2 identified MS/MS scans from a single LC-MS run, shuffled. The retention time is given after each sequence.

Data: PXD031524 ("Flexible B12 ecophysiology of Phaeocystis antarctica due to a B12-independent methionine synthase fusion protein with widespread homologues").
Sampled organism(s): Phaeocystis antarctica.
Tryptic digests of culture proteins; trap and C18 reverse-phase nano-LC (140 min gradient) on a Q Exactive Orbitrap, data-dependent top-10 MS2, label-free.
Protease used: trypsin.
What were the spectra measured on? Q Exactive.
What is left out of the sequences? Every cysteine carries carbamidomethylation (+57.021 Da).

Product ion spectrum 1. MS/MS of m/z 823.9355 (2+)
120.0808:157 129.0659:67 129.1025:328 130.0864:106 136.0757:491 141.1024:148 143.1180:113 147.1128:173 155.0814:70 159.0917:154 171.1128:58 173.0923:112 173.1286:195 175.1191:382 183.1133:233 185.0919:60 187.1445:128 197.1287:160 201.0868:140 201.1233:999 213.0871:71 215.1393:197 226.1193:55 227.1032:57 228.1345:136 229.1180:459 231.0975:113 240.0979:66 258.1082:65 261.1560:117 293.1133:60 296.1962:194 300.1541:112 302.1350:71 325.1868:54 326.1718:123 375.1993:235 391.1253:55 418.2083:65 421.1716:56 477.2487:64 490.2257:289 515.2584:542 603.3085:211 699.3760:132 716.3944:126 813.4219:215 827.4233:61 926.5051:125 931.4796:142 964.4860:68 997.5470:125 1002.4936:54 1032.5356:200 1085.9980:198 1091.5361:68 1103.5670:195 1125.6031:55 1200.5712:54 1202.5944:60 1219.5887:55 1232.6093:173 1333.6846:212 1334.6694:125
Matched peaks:
y1-H2O 129.1025
y1-NH3 130.0864
y1 147.1128
a2 173.1286
b2-H2O 183.1133
b2 201.1233
y2 261.1560
b3-H2O 296.1962
int TEA 302.1350
y3 375.1993
y4 490.2257
y5 603.3085
y6-NH3 699.3760
b7 716.3944
y7-NH3 827.4233
b9 931.4796
y9 1032.5356
y10 1103.5670
y11 1232.6093
Proposed sequence: VTLTEATSQLLDNNK, probability 99%
Recorded at 73.2 min

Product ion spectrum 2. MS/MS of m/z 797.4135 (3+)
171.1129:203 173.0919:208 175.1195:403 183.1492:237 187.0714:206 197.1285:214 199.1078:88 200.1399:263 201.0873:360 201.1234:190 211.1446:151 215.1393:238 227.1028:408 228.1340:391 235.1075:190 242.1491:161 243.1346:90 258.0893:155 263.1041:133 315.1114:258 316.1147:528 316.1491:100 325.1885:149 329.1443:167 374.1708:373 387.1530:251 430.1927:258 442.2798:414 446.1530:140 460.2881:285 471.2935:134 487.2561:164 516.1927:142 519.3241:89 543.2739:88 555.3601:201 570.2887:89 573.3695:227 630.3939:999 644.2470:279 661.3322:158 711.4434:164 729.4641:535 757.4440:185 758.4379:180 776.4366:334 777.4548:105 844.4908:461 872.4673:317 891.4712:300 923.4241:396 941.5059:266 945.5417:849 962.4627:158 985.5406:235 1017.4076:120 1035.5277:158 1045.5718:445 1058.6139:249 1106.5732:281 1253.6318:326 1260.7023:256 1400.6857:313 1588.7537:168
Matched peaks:
int GI 171.1129
a2 173.0919
y1 175.1195
int DA 187.0714
int IT-H2O 197.1285
int PE-CO 199.1078
b2 201.0873
int IT 215.1393
int PE 227.1028
b3 316.1147
int TDV 316.1491
int AEQ 329.1443
int PEF 374.1708
b4 387.1530
y4-H2O 442.2798
y4 460.2881
int PEFI 487.2561
b5 516.1927
y5-H2O 555.3601
y5 573.3695
y6 630.3939
b6 644.2470
y7-H2O 711.4434
y7 729.4641
y8 844.4908
y9 945.5417
b9 1017.4076
y10 1058.6139
y12 1260.7023
Proposed sequence: AEDAEQPEFITTLTDVGITALR, probability 99%
Recorded at 108.7 min